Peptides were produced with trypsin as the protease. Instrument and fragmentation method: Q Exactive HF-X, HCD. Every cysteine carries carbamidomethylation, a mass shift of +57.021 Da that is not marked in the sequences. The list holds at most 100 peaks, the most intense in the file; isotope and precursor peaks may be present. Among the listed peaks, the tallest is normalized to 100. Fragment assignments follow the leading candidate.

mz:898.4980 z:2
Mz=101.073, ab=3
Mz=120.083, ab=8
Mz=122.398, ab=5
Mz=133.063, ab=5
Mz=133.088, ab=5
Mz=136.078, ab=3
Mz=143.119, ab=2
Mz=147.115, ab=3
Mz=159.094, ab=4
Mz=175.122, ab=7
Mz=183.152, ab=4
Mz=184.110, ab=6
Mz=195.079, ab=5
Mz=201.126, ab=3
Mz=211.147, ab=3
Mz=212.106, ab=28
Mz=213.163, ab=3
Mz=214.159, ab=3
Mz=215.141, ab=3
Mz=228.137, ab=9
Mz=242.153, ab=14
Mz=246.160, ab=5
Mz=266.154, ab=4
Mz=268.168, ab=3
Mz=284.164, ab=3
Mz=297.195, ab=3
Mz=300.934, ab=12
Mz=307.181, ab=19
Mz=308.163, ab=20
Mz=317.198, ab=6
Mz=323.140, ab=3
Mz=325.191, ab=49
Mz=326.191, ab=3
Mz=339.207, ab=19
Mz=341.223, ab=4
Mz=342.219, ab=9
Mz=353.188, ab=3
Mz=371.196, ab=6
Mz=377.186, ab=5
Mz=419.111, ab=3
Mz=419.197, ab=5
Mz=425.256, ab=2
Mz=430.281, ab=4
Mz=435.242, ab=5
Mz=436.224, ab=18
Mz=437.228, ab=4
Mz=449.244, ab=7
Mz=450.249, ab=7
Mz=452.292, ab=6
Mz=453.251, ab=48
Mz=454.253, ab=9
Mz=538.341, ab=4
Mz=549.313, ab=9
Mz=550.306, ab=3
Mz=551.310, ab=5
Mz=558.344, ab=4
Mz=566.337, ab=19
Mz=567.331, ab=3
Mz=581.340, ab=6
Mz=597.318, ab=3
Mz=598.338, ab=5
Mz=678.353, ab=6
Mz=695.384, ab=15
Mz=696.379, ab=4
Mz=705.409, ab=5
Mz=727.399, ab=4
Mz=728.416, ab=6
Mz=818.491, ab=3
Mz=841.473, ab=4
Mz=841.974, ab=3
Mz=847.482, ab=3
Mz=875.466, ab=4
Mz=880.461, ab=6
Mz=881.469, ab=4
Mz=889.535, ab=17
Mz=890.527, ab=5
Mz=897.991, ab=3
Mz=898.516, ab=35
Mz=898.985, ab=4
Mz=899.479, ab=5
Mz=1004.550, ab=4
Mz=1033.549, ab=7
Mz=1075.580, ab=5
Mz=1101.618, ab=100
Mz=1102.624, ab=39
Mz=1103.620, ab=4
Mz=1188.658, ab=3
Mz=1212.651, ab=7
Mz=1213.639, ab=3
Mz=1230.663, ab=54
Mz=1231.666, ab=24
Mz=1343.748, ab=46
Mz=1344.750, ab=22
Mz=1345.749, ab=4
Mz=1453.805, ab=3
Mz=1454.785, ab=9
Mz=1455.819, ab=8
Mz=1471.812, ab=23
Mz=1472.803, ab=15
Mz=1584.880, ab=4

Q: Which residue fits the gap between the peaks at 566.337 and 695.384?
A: Taking the difference yields 129.047, in agreement with glutamate (E), residue mass 129.043.

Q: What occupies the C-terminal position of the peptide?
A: Arginine [R].

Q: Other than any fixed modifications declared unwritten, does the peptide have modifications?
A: No, none to report.

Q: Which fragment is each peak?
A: 1101.62 -> y10, 1230.66 -> y11, 325.19 -> b3, 453.25 -> b4, 1343.75 -> y12, 1102.62 -> y10 isotope, 212.11 -> b2, 1231.67 -> y11 isotope, 1471.81 -> y13, 1344.75 -> y12 isotope, 308.16 -> b3-NH3, 339.21 -> internal PLQ, 307.18 -> b3-H2O, 566.34 -> b5, 436.22 -> b4-NH3, 889.54 -> y8, 695.38 -> b6, 242.15 -> internal LQ, 549.31 -> b5-NH3, 1454.79 -> y13-NH3, 454.25 -> b4 isotope, 120.08 -> immonium F, 175.12 -> y1, 1212.65 -> y11-H2O, 184.11 -> a2, 581.34 -> internal PLQIE, 678.35 -> b6-NH3, 452.29 -> internal PLQI, 371.20 -> internal QIE, 317.20 -> y3, 551.31 -> y10++, 246.16 -> y2, 705.41 -> y6, 195.08 -> b2-NH3, 435.24 -> b4-H2O, 558.34 -> y5, 1584.88 -> y14, 1103.62 -> y10 2nd isotope, 841.47 -> y15++, 430.28 -> y4, 538.34 -> a5, 1345.75 -> y12 2nd isotope, 437.23 -> b4-NH3 isotope, 1004.55 -> y9, 727.40 -> y13-H2O++, 183.15 -> internal PL-CO, 211.15 -> internal PL, 353.19 -> internal QIE-H2O, 818.49 -> y7, 101.07 -> immonium Q, 297.20 -> a3, 841.97 -> y15++ isotope, 214.16 -> internal LQ-CO, 1453.81 -> y13-H2O, 425.26 -> a4

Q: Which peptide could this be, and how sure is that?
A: NPLQIEPDALFQLAAR
Assignment confidence: confident
Alternative assignments: nothing close